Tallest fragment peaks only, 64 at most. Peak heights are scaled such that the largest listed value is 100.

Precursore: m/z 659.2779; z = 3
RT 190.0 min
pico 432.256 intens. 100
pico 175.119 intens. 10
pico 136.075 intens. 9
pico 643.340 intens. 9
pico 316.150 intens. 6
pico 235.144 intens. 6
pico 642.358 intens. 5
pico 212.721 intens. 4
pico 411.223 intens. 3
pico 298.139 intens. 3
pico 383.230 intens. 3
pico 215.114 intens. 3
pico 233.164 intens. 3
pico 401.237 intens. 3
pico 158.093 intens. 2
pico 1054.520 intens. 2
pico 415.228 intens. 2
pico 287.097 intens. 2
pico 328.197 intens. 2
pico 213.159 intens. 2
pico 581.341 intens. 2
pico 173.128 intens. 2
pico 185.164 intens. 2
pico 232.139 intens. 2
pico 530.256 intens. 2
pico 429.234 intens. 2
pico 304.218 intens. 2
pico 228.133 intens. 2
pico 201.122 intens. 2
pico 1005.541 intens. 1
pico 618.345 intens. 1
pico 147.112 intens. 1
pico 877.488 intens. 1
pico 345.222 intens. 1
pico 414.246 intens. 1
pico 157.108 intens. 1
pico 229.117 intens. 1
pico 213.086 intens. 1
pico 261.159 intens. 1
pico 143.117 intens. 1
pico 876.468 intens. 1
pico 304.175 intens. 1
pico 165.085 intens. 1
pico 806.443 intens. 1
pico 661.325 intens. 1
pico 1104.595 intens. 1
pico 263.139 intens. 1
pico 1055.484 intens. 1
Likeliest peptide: DGNVVEPDMSAGFC[Carboxymethyl]PDHK
Probability: 0.45
Could also be: anything else 0.55
Measured neutral mass: 1974.812 Da
Labelled peaks:
pico 432.256 intens. 100 [none]
pico 175.119 intens. 10 [none]
pico 136.075 intens. 9 [none]
pico 643.340 intens. 9 [none]
pico 316.150 intens. 6 [none]
pico 235.144 intens. 6 [none]
pico 642.358 intens. 5 [none]
pico 212.721 intens. 4 [none]
pico 411.223 intens. 3 [none]
pico 298.139 intens. 3 [none]
pico 383.230 intens. 3 [none]
pico 215.114 intens. 3 [none]
pico 233.164 intens. 3 [none]
pico 401.237 intens. 3 [none]
pico 158.093 intens. 2 [none]
pico 1054.520 intens. 2 [none]
pico 415.228 intens. 2 [none]
pico 287.097 intens. 2 [b3]
pico 328.197 intens. 2 [none]
pico 213.159 intens. 2 [none]
pico 581.341 intens. 2 [none]
pico 173.128 intens. 2 [none]
pico 185.164 intens. 2 [none]
pico 232.139 intens. 2 [none]
pico 530.256 intens. 2 [none]
pico 429.234 intens. 2 [none]
pico 304.218 intens. 2 [none]
pico 228.133 intens. 2 [none]
pico 201.122 intens. 2 [none]
pico 1005.541 intens. 1 [none]
pico 618.345 intens. 1 [none]
pico 147.112 intens. 1 [y1]
pico 877.488 intens. 1 [none]
pico 345.222 intens. 1 [none]
pico 414.246 intens. 1 [none]
pico 157.108 intens. 1 [none]
pico 229.117 intens. 1 [none]
pico 213.086 intens. 1 [none]
pico 261.159 intens. 1 [none]
pico 143.117 intens. 1 [none]
pico 876.468 intens. 1 [none]
pico 304.175 intens. 1 [none]
pico 165.085 intens. 1 [none]
pico 806.443 intens. 1 [none]
pico 661.325 intens. 1 [none]
pico 1104.595 intens. 1 [none]
pico 263.139 intens. 1 [none]
pico 1055.484 intens. 1 [none]

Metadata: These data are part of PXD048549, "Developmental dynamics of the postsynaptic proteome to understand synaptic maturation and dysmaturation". Species in the dataset: Callithrix jacchus and Mus musculus. Sample details: health: normal; time: adult; extract: postsynaptic density fraction. The proteins had been digested by trypsin. For these measurements the instrument was Q Exactive HF-X and fragmentation was done by HCD.